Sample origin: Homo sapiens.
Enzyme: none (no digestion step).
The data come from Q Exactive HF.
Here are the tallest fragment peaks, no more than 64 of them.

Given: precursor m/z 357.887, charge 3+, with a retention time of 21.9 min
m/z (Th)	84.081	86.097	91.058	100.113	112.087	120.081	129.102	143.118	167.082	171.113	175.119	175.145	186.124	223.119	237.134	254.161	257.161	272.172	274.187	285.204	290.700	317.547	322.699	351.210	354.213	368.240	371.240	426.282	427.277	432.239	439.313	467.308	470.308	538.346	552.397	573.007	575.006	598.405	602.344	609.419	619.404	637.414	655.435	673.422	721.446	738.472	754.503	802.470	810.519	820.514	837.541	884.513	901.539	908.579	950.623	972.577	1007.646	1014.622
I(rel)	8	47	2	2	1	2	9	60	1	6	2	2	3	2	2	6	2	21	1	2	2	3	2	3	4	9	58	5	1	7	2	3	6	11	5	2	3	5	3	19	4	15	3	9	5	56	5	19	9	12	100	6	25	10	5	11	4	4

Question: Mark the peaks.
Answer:
84.081	K-NH3 immonium
86.097	L/I immonium
112.087	R-NH3 immonium
143.118	a2
171.113	b2
186.124	y3++
257.161	y2-NH3
274.187	y2
351.210	b6++
354.213	y3-NH3
371.240	y3
432.239	int M(+15.99)RK
470.308	y4
538.346	b5-CH4SO
598.405	y5
602.344	b5
637.414	b6-CH4SO
754.503	y6
837.541	y7-CH4SO
884.513	y7-NH3
901.539	y7
950.623	y8-CH4SO
1014.622	y8

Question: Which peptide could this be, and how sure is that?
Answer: GLM(+15.99)RKVPRV
Confidence: confident
Could also be: none found

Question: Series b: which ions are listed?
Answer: b2, b5 and b6.

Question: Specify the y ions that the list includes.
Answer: y2, y3, y4, y5, y6, y7 and y8.

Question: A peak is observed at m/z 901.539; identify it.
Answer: Ion y7 is the peak at m/z 901.539: the last 7 residues (MRKVPRV), charge 1+.

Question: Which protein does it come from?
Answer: Transcription intermediary factor 1-beta (TRIM28, Q13263), residues 480 to 488.